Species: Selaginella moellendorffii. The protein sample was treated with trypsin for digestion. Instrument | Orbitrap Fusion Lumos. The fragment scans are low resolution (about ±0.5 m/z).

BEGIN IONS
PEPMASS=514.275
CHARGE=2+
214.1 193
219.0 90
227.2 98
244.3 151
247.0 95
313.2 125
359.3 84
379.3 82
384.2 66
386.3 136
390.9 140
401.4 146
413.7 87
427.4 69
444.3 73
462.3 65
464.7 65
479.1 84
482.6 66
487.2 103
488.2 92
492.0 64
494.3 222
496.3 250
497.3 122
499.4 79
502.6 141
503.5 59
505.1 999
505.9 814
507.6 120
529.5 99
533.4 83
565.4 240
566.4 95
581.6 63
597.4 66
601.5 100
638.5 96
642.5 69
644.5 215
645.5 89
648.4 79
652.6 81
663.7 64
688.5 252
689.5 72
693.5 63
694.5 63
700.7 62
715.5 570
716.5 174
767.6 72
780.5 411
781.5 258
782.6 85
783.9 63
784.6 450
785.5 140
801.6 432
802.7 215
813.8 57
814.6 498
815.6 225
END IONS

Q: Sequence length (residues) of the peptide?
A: Peptide length = 10 residues.

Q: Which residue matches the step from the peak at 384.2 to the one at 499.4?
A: The residue matching the gap of 115.2 is aspartate (D), residue mass 115.0.

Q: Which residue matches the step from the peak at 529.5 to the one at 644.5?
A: Observed 115.0, residue mass 115.0, matched to aspartate (D).

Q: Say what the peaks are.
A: y2 +PK 244.3, y3 +D 359.3, y5 +GL 529.5, y6 +D 644.5, y7 +A 715.5, y8 +V 814.6, b2 +VN 214.1, b3 +V 313.2, b4 +A 384.2, b5 +D 499.4, b8 +GLD 784.6, y2-NH3 227.2, b8-NH3 767.6, parent-H2O^2 505.1, y6 13C 645.5, y7 13C 716.5, b8 13C 785.5, y8 13C 815.6

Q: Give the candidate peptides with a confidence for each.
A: VNVADGLDPK
Reliability: secure

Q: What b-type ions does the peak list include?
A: b2, b3, b4, b5 and b8.

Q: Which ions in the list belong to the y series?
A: y2, y3, y5, y6, y7 and y8.

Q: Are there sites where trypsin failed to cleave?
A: None were missed.